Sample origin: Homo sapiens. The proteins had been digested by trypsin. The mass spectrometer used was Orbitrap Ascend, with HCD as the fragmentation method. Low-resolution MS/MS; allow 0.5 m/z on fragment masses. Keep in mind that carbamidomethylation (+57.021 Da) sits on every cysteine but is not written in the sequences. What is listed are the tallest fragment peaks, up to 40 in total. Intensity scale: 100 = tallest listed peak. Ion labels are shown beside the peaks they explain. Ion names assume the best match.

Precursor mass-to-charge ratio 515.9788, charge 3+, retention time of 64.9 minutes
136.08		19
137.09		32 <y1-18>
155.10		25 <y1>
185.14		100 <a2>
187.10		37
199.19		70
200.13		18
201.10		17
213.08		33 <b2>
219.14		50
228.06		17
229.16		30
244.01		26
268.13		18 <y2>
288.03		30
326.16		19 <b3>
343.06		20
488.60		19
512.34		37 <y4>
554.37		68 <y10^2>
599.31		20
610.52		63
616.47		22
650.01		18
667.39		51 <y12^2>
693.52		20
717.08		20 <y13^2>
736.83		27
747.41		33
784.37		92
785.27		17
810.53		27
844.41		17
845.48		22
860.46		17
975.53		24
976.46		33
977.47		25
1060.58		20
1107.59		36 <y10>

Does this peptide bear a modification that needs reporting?
Yes, it has a heavy SILAC label on K14.

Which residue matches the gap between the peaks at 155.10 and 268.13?
The interval measures 113.03 and matches leucine or isoleucine (L/I), residue mass 113.08.

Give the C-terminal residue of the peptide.
K (lysine).

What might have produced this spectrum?
LVLIGSNHSLPFLK(+8)
Confidence in the match: almost certain

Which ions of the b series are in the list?
b2 and b3.

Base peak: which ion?
m/z 185.14 is assigned as a2, that is, the first 2 residues (LV), charge 1+, minus CO.